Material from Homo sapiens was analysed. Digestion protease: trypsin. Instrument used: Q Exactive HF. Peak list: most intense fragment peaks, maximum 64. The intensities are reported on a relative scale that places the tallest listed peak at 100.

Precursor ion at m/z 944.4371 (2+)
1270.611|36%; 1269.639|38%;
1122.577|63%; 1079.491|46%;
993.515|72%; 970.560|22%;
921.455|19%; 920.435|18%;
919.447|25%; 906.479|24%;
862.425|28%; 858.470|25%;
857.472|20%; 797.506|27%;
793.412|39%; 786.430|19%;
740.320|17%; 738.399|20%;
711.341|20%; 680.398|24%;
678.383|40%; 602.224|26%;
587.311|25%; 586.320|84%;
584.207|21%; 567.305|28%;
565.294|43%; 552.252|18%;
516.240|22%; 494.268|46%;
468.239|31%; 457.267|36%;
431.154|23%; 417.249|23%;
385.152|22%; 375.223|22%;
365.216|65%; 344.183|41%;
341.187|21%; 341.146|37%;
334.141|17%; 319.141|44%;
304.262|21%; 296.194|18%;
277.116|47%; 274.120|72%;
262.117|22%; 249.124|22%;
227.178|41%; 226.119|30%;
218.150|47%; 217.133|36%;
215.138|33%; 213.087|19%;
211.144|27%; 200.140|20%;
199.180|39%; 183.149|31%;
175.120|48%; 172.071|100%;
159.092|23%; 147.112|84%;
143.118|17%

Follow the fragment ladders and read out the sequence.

Precursor neutral mass is 1886.860 Da (m/z 944.4371, charge state 2+).

y ions read from the C-terminal end; the starting point is water plus a proton (19.018):
y1 147.112: +128.094 = K
y2 218.150: +71.038 = A
y3 365.216: +147.066 = F
y4 494.268: +129.052 = E
y5 565.294: +71.026 = A
y6 678.383: +113.089 = L/I
y7 793.412: +115.029 = D
y8 906.479: +113.067 = L/I
y9 993.515: +87.036 = S
y10 1122.577: +129.062 = E
y11 1269.639: +147.062 = F
Gap from the last y ion to MH+: 618.23 = an unassigned stretch

The b-ion series, read from the N-terminus, with a start of 1.007 (one proton):
b2 172.071: +171.064 = a gap consistent with G + N
b3 319.141: +147.070 = F

Joining the ladders at b 319.141 and y 1269.639: 300.09 = an unassigned stretch

Partial sequence: <171.064>F<300.09>FESLDLAEFAK. Each L may be isoleucine.

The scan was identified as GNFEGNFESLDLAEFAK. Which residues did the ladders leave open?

The gap of 171.064 is GN, calculated 171.064.
The gap of 300.09 is EGN, calculated 300.107.
Calculated mass 1886.869 Da; observed 1886.860 Da.

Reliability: 0.99
Peak assignments: y1 147.112, b2 172.071, y2-H2O 200.140, y2 218.150, b3 319.141, internal FEG 334.141, y3 365.216, b4-NH3 431.154, y4 494.268, y5 565.294, b6-NH3 602.224, y6 678.383, y7 793.412, y8 906.479, y9 993.515, y10 1122.577, y11 1269.639